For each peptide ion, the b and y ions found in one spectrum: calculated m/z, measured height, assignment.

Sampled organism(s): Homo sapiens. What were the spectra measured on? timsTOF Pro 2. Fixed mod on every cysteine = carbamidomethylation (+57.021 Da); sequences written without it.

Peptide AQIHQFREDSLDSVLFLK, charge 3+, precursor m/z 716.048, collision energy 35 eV
[200.103, 50.44] [b_2+]
[260.197, 53.03] [y_2+]
[310.213, 61.72] [y_5++]
[313.187, 53.03] [b_3+]
[407.265, 60.89] [y_3+]
[450.246, 33.91] [b_4+]
[520.349, 44.34] [y_4+]
[563.275, 66.94] [b_9++]
[578.305, 47.83] [b_5+]
[606.791, 66.06] [b_10++]
[619.418, 18.26] [y_5+]
[663.333, 59.13] [b_11++]
[706.450, 18.26] [y_6+]
[711.385, 100.00] [y_12++]
[720.847, 94.78] [b_12++]
[725.373, 27.83] [b_6+]
[764.363, 77.39] [b_13++]
[813.897, 94.78] [b_14++]
[821.477, 47.83] [y_7+]
[848.949, 54.79] [y_14++]
[870.439, 38.26] [b_15++]
[917.478, 86.08] [y_15++]
[934.561, 28.69] [y_8+]
[943.973, 73.93] [b_16++]
[974.020, 53.03] [y_16++]
[1010.517, 72.17] [b_8+]
[1021.593, 51.32] [y_9+]
[1125.544, 29.57] [b_9+]
[1136.620, 33.91] [y_10+]

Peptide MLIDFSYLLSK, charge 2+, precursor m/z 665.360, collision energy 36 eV
[234.145, 42.29] [y_2+]
[245.132, 63.77] [b_2+]
[347.229, 28.86] [y_3+]
[358.216, 34.89] [b_3+]
[460.313, 59.08] [y_4+]
[473.243, 34.89] [b_4+]
[623.376, 56.40] [y_5+]
[710.408, 79.20] [y_6+]
[857.477, 12.76] [y_7+]
[972.504, 100.00] [y_8+]
[1085.588, 43.63] [y_9+]
[1198.672, 30.88] [y_10+]

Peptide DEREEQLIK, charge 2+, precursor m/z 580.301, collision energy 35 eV
[401.178, 31.42] [b_3+]
[501.340, 27.15] [y_4+]
[530.221, 30.00] [b_4+]
[659.263, 11.90] [b_5+]
[759.425, 14.76] [y_6+]
[787.322, 100.00] [b_6+]
[900.406, 36.18] [b_7+]
[1013.490, 28.56] [b_8+]

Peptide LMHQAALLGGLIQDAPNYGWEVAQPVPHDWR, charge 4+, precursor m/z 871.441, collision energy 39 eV
[291.147, 51.17] [b_5++]
[361.198, 37.99] [y_2+]
[382.191, 53.47] [b_3+]
[468.260, 92.24] [b_9++]
[496.771, 93.02] [b_10++]
[553.313, 51.17] [b_11++]
[613.284, 51.95] [y_4+]
[652.324, 41.09] [b_6+]
[710.337, 51.17] [y_5+]
[731.398, 55.03] [b_14++]
[765.408, 58.94] [b_7+]
[809.405, 30.22] [y_6+]
[815.443, 55.03] [b_16++]
[872.464, 62.79] [b_17++]
[878.492, 41.87] [b_8+]
[906.458, 41.87] [y_7+]
[927.440, 100.00] [y_15++]
[975.966, 36.43] [y_16++]
[992.535, 6.98] [b_10+]
[1034.517, 49.61] [y_8+]
[1105.619, 29.47] [b_11+]
[1133.027, 50.39] [y_19++]
[1204.622, 44.97] [y_10+]

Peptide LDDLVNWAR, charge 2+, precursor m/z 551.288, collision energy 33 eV
[229.118, 43.51] [b_2+]
[344.145, 77.98] [b_3+]
[432.235, 28.25] [y_3+]
[457.229, 32.76] [b_4+]
[546.278, 100.00] [y_4+]
[645.347, 28.25] [y_5+]
[758.431, 74.56] [y_6+]
[856.420, 26.56] [b_7+]
[873.458, 38.43] [y_7+]
[988.485, 87.55] [y_8+]

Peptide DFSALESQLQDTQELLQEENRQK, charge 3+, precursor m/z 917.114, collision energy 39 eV
[263.103, 41.87] [b_2+]
[421.172, 23.75] [b_4+]
[534.256, 51.86] [b_5+]
[663.298, 100.00] [b_6+]
[750.330, 18.13] [b_7+]
[879.935, 37.50] [y_14++]
[936.477, 54.39] [y_15++]
[1044.022, 29.37] [y_17++]
[1044.543, 48.12] [y_8+]
[1108.543, 41.87] [y_18++]
[1165.085, 29.37] [y_19++]